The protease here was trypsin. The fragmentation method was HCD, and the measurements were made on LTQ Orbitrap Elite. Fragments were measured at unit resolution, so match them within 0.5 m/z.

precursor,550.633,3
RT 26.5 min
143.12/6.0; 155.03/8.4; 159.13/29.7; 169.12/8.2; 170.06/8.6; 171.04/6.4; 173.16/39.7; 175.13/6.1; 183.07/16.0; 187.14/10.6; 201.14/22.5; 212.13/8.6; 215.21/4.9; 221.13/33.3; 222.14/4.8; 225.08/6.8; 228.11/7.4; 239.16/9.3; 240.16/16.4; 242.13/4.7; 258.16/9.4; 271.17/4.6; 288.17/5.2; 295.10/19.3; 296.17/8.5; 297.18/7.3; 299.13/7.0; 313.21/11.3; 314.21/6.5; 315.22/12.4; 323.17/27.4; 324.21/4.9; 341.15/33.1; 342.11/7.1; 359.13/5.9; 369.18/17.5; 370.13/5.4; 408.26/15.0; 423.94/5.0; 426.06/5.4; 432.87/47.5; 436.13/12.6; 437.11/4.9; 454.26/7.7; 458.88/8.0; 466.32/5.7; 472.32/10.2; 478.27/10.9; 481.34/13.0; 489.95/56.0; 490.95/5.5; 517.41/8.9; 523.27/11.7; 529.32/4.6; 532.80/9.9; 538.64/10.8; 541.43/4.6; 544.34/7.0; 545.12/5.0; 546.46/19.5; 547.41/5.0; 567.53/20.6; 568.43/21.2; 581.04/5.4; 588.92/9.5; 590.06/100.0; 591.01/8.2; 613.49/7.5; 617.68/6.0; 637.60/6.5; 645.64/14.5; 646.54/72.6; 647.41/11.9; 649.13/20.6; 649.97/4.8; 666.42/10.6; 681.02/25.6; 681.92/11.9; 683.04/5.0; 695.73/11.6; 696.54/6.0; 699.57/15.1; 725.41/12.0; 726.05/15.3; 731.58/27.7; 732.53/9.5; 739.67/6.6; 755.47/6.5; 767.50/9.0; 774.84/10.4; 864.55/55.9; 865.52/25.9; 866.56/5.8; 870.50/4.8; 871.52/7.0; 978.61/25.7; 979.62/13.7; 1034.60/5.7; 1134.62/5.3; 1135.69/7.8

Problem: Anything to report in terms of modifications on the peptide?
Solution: None to report.

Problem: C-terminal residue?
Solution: Arginine (R).

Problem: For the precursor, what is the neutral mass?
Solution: 1648.877 Da, where the mass equals 3 times (m/z − 1.00728).

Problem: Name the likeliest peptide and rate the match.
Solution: EAGTISINPTVTKYR, probability 99%

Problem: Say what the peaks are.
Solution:
mz,ion
173.16,a2
175.13,y1
183.07,b2-H2O
201.14,b2
240.16,b3-H2O
258.16,b3
341.15,b4-H2O
359.13,b4
432.87,y7++
454.26,b5-H2O
466.32,y3
472.32,b5
489.95,y8++
546.46,y9++
567.53,y4
590.06,y10++
646.54,y11++
666.42,y5
725.41,y13++
767.50,y6
864.55,y7
865.52,y7 13C
978.61,y8
979.62,y8 13C

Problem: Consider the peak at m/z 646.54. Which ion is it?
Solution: m/z: 646.54 | Ion: y11++ | Description: the last 11 residues (ISINPTVTKYR), charge 2+

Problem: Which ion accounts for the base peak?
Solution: Assignment for m/z 590.06: y10++, i.e. the last 10 residues (SINPTVTKYR), charge 2+.